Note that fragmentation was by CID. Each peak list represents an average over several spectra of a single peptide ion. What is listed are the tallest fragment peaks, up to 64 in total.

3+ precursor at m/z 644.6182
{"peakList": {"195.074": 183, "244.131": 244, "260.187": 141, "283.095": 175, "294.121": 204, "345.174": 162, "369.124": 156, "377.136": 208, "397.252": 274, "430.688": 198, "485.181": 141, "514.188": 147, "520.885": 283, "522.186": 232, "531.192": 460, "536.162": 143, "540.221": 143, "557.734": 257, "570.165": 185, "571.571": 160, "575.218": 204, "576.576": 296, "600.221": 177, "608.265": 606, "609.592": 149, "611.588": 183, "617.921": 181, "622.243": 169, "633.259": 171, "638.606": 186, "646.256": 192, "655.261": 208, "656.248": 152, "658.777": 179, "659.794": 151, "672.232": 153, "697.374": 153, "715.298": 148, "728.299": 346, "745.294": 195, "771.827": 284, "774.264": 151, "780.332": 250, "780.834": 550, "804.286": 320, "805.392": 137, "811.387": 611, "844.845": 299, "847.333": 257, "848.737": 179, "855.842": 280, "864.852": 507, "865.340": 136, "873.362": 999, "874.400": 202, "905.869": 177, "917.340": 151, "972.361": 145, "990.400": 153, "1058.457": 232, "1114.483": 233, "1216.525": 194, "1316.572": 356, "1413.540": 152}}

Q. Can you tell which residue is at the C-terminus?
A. Lysine, symbol K.

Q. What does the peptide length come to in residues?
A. The peptide is 18 residues long.

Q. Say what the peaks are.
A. {"y_2": 260.187, "y_3": 397.252, "y_7": 811.387, "y_10": 1114.483, "y_10^2+": 557.734, "y_11^2+": 608.265, "y_12": 1316.572, "y_12^2+": 658.777, "y_14^2+": 780.332, "y_15^2+": 844.845, "y_16^2+": 873.362, "b_3": 244.131, "b_10": 990.400, "y_14-17^2+": 771.827, "y_16-17^2+": 864.852, "b_10-18": 972.361, "parent-18^3+": 638.606, "y_16-17^2+ isotope": 865.340}

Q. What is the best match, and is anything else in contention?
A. SVGENETTGDMDNNAHLK 0.99